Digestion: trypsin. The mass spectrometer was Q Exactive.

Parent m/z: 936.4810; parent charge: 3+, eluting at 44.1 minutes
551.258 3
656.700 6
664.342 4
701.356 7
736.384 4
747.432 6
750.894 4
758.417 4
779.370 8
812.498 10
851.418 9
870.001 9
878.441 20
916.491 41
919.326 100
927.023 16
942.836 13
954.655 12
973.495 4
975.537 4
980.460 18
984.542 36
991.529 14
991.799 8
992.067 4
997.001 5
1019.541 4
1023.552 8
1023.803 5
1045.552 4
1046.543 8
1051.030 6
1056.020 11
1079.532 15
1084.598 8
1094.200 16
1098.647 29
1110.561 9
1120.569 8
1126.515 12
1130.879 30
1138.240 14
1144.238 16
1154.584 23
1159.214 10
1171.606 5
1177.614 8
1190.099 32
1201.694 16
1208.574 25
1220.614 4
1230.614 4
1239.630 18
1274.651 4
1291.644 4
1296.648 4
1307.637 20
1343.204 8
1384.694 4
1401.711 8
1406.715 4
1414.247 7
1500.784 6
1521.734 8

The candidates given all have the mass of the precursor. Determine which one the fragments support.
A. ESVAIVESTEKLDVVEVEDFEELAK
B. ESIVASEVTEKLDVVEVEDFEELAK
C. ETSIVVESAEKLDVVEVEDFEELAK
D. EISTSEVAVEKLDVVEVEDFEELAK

Answer: B (ESIVASEVTEKLDVVEVEDFEELAK).

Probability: 0.99
Peak labels:
701.356: b13(2+)
736.384: y6
750.894: b14(2+)
851.418: y7
980.460: y8
997.001: y17(2+)
1046.543: y18(2+)
1079.532: y9
1154.584: y20(2+)
1190.099: y21(2+)
1208.574: y10
1230.614: y22-H2O(2+)
1239.630: y22(2+)
1307.637: y11
1384.694: b13-NH3
1401.711: b13
1406.715: y12
1500.784: b14
1521.734: y13